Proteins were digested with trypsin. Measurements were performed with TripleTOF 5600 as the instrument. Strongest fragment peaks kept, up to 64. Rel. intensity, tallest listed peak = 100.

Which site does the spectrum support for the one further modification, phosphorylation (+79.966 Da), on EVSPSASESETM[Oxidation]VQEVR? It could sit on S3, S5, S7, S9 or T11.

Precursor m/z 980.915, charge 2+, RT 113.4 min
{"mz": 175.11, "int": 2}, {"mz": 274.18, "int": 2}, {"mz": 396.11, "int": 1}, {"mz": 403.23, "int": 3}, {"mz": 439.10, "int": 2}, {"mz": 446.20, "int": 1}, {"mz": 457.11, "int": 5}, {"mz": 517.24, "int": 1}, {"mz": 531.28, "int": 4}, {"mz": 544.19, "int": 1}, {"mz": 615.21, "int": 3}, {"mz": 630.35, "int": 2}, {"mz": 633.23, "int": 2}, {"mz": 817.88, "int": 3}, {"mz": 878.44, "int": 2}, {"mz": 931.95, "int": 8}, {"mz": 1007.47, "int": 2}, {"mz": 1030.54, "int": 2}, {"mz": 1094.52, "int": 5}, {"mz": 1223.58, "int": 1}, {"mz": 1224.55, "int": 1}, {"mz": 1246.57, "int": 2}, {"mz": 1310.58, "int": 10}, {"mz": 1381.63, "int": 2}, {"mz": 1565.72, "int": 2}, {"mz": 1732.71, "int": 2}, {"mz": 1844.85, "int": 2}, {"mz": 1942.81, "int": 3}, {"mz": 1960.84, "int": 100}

The modification is placed on S3, which gives EVS[Phospho]PSASESETM[Oxidation]VQEVR. For b3 at 396.11 and y14 at 1565.72, S3 gives a match and placement on S5 gives none. The observation of y11 at 1310.58, y12 at 1381.63 and y14 at 1565.72 is consistent with S3 and inconsistent with S7. Placement on S3 fits y9 at 1094.52, y11 at 1310.58 and y14 at 1565.72; placement on S9 does not.

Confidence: 0.99
Peak assignments:
mz,ion
1310.58,y11
1094.52,y9
531.28,y4
817.88,y15-98^2
403.23,y3
878.44,y7
1007.47,y8
1565.72,y14
1381.63,y12
274.18,y2
630.35,y5
1732.71,y15
633.23,b6-18
396.11,b3
1223.58,y10